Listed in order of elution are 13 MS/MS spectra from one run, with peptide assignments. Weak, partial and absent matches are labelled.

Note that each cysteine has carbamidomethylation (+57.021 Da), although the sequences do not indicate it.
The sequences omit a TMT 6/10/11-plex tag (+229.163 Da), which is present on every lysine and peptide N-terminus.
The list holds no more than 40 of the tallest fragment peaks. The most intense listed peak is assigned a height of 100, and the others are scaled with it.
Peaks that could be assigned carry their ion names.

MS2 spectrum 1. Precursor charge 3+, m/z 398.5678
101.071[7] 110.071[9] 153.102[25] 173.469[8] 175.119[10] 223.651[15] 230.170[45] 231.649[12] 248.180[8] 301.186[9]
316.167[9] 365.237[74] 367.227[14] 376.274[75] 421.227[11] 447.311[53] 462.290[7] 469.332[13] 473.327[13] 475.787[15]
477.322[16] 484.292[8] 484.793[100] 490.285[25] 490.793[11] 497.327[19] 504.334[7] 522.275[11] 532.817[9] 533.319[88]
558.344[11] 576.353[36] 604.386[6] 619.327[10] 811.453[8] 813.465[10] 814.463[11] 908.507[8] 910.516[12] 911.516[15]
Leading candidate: no peptide assigned

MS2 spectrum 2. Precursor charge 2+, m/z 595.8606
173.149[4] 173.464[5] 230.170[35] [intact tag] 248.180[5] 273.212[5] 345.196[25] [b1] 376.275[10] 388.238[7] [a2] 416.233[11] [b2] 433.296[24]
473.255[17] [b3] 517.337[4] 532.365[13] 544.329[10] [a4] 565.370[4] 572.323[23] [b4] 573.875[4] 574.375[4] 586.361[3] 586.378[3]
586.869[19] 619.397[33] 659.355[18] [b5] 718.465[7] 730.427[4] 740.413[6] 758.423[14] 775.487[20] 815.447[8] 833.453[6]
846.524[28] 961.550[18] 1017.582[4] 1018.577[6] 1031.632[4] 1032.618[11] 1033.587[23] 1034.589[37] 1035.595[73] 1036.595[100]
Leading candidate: DAGVSKR
Confidence: 0.75

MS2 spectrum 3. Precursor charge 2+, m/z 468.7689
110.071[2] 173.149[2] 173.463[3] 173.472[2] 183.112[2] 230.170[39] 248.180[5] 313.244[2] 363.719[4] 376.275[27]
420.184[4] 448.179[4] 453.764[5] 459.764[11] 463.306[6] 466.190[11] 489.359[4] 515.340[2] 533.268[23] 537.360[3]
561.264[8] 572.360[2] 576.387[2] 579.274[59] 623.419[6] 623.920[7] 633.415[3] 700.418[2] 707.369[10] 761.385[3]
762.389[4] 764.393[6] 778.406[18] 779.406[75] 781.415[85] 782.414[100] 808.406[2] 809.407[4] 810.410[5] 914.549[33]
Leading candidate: unidentified

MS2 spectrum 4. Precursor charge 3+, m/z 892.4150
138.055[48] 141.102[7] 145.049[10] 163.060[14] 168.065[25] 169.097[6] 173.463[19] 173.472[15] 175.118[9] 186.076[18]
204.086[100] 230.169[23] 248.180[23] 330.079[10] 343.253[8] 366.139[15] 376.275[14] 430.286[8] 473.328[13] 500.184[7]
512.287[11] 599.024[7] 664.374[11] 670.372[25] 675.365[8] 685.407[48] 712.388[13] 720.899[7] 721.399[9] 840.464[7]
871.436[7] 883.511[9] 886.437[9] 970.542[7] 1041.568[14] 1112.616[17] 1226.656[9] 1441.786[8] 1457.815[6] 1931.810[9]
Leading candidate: not identified

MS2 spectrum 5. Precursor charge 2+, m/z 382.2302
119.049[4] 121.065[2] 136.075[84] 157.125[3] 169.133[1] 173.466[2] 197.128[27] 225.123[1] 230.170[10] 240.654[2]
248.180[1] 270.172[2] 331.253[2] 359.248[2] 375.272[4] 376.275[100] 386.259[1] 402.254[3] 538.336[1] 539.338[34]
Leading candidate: none found

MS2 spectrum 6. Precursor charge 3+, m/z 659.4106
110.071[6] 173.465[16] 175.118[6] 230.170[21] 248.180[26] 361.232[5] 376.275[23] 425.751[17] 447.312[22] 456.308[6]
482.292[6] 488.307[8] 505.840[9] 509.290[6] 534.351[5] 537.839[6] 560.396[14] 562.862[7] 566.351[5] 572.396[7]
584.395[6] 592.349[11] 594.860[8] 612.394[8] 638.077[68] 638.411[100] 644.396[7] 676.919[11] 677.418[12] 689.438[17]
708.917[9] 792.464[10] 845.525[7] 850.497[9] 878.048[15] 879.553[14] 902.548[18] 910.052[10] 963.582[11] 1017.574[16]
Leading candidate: none found

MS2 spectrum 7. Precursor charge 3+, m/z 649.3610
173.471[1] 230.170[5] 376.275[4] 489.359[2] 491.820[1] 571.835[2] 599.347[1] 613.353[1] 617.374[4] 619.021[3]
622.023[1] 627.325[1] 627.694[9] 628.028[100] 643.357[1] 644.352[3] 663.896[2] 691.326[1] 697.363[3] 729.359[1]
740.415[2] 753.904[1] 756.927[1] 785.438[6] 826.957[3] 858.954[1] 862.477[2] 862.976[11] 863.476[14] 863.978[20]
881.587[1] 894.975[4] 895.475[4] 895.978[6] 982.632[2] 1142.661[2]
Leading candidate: unassigned

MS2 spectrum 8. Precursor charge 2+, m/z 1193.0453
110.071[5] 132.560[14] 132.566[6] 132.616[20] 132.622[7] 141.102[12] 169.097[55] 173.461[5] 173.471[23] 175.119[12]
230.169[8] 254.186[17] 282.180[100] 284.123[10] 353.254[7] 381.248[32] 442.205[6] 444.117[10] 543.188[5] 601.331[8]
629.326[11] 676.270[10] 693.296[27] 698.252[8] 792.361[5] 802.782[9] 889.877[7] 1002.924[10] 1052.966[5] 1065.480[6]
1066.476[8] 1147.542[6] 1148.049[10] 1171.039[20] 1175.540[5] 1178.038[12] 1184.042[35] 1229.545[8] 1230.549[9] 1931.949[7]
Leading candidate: unknown

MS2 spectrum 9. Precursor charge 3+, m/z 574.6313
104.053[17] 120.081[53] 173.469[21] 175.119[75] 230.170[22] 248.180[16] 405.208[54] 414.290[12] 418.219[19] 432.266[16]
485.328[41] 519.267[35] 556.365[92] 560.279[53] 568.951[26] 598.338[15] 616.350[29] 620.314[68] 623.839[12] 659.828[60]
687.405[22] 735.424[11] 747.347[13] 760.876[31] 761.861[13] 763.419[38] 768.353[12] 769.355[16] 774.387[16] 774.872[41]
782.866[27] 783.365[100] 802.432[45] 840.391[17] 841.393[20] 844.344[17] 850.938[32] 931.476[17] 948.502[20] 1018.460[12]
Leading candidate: no reliable match

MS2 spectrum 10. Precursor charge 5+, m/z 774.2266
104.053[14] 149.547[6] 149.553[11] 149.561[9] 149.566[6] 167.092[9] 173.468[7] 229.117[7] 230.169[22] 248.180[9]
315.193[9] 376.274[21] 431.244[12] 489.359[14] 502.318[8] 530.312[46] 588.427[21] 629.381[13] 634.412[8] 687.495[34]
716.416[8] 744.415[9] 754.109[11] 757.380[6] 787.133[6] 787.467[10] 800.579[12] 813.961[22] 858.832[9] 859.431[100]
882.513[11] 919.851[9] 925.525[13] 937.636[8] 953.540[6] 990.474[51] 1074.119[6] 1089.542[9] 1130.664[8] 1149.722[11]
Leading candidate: no reliable match

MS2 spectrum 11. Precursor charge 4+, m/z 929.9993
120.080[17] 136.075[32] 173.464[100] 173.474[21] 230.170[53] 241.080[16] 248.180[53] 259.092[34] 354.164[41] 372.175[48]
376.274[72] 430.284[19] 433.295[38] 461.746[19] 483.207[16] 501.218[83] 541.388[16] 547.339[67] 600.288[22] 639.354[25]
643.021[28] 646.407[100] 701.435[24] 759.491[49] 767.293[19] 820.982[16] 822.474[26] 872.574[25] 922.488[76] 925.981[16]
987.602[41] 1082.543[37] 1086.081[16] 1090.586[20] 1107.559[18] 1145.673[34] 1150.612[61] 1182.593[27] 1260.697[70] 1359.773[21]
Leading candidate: unknown

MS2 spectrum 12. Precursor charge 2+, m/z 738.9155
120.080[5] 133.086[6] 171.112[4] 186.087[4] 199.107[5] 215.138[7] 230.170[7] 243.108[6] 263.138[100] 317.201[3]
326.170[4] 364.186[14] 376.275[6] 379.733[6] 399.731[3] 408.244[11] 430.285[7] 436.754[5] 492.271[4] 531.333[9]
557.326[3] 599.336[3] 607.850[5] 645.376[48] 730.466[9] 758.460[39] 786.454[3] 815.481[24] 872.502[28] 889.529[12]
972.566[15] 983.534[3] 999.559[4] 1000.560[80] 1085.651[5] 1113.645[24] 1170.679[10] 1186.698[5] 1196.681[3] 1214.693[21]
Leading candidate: no reliable match

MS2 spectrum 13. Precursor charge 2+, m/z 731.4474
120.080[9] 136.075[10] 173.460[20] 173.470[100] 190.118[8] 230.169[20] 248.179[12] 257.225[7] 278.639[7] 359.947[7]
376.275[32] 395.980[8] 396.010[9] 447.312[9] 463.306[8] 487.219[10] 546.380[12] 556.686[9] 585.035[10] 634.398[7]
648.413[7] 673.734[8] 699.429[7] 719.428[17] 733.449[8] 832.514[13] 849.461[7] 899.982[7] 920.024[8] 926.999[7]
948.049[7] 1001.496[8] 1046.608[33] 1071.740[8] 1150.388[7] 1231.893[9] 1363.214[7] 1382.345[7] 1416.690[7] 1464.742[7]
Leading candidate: no confident match

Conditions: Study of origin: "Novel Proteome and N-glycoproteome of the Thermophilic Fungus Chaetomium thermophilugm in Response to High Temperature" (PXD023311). The sample was taken from Thermochaetoides thermophila. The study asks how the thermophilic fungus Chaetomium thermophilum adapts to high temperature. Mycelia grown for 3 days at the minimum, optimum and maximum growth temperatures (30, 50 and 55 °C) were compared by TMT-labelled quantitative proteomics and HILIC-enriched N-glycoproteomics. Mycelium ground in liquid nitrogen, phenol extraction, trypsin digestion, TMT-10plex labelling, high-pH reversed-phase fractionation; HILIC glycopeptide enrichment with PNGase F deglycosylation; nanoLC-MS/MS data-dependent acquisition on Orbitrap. Conditions of this sample: strain: CGMCC 3.17990; material: mycelium; medium: CCM medium; time: 3 days growth; temperature: 30, 50 and 55 °C mixed in one TMT set; fraction: 1. The sample was digested using trypsin. How were the spectra acquired? On Q Exactive Plus, using HCD.